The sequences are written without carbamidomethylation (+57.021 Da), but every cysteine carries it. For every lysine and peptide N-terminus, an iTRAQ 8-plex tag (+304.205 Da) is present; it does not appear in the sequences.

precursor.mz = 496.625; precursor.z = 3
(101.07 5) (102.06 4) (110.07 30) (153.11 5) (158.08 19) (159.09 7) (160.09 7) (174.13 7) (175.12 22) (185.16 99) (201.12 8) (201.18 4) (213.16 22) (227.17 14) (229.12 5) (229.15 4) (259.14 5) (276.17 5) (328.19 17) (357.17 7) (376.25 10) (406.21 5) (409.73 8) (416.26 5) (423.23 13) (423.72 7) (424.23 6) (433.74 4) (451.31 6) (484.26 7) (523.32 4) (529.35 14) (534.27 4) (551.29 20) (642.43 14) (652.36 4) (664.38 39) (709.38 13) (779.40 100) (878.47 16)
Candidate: AFEGHLLLQR
Certainty: 99%
Theoretical neutral mass: 1486.8563 Da
Matched intensity: 22%
Backbone bonds with an ion: 8 of 9
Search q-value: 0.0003
Source protein: Uncharacterized protein (C7M84_013562, A0A423SVM1)
Species: Penaeus vannamei
Neutral mass: 1486.853 Da
What each peak is:
mz,ion
101.07,imm. Q
102.06,imm. E
110.07,imm. H
175.12,y1
376.25,b1
416.26,y3
423.72,b5^2
523.32,b2
529.35,y4
642.43,y5
652.36,b3
709.38,b4

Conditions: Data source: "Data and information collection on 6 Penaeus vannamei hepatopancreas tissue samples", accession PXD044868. Source species: Penaeus vannamei. The proteins had been digested by trypsin. Instrument | Q Exactive HF.